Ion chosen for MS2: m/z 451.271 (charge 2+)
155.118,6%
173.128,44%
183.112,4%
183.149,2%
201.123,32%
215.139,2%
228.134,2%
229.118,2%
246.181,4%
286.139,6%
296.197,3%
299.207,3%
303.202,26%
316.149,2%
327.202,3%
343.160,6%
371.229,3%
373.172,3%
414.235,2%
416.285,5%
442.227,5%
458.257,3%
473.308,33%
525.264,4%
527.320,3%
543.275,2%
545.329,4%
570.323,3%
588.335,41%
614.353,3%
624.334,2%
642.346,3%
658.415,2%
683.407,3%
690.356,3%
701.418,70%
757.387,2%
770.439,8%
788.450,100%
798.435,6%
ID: LSLDGIGVK
Confidence in the match: near certain, 99%
Mods: none; Intensity explained: 87%; Cleavages seen: 7 of 8; Species: Aquifex aeolicus; Observed mass: 900.527 Da; Residues the ladder does not order: V8-K9
Assignments:
173.128	a2
183.112	b2-H2O
201.123	b2
228.134	internal-GIG
229.118	internal-LD
246.181	y2
286.139	internal-LDG
296.197	b3-H2O
303.202	y3
316.149	internal-SLD
327.202	internal-GIGV
343.160	internal-DGIG
373.172	internal-SLDG
416.285	y4
473.308	y5
570.323	y6-H2O
588.335	y6
683.407	y7-H2O
701.418	y7
770.439	y8-H2O
788.450	y8

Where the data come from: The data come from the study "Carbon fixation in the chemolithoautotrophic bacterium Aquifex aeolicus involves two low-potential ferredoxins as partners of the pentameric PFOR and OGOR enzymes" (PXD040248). The sample was sourced from Aquifex aeolicus. The enzyme used for digestion was trypsin. The instrument was Q Exactive, and the fragmentation method was HCD.